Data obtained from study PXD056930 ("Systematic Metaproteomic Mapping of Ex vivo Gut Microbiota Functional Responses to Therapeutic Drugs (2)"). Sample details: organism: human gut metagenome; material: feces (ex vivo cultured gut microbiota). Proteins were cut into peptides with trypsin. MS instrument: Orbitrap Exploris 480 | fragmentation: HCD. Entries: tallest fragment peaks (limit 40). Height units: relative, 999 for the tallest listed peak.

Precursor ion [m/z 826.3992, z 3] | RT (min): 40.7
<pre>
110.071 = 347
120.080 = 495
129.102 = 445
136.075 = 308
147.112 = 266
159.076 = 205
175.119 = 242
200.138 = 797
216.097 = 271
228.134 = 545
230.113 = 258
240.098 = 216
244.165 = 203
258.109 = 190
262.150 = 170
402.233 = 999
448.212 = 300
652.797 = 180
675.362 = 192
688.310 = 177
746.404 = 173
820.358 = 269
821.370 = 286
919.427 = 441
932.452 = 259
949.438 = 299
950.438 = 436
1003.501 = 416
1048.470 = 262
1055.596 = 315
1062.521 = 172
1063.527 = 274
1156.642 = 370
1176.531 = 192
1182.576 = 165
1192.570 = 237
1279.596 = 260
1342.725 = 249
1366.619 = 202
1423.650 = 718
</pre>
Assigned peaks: 402.233 [y4], 120.080 [Imm-F], 129.102 [y1-H2O], 919.427 [b8], 1003.501 [y11], 110.071 [Imm-H], 820.358 [b7], 147.112 [y1], 1048.470 [b9], 230.113 [internal AAS], 675.362 [y7], 1176.531 [b10], 258.109 [internal ADA], 652.797 [b11^2+], 688.310 [b12^2+], 746.404 [y8]
Putative IDs:
#1 SFFHTEAVEQQAVADAASSVPTGK, probability 0.99
Mods: none
Monoisotopic mass: 2476.1870 Da
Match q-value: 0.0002